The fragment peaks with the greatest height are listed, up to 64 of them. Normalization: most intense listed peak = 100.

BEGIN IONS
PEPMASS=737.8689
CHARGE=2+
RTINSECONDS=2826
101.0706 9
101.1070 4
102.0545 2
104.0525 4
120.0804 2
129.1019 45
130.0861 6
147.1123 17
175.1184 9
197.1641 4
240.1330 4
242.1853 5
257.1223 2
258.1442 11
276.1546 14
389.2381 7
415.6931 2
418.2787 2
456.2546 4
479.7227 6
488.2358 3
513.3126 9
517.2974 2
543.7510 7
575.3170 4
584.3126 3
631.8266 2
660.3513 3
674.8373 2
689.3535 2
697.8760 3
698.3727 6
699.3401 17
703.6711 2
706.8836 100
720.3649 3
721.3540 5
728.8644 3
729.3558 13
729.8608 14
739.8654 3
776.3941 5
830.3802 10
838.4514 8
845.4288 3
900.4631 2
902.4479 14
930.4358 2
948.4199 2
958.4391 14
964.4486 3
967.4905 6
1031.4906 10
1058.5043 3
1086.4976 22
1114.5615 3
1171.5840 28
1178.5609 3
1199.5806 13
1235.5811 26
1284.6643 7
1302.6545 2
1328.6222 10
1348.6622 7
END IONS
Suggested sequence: RGLEQDMQQIEK
Conf.: 0.99
Also possible: none in contention
Formula: C60H103N19O22S | Theoretical neutral mass: 1473.7246 Da | Error: -0.9 ppm | Explained intensity: 52% | Observed mass: 1473.723 Da
Peak assignments:
129.1019 → y1-H2O
1171.5840 → a10
1086.4976 → b9
699.3401 → b6
147.1123 → y1
276.1546 → y2
958.4391 → b8
729.8608 → prec-NH3(2+) isotope
729.3558 → prec-NH3(2+)
1199.5806 → b10
258.1442 → y2-H2O
1328.6222 → b11
830.3802 → b7
101.0706 → Q immonium
543.7510 → b9(2+)
389.2381 → y3
479.7227 → b8(2+)
130.0861 → y1-NH3
776.3941 → y6
104.0525 → M immonium
101.1070 → K immonium
456.2546 → b4
728.8644 → prec-H2O(2+)
1058.5043 → a9
584.3126 → b5
517.2974 → y4
102.0545 → E immonium
415.6931 → b7(2+)

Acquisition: Enzyme used for proteolysis: trypsin. Fragment spectra were generated by HCD and measured on Orbitrap Exploris 480.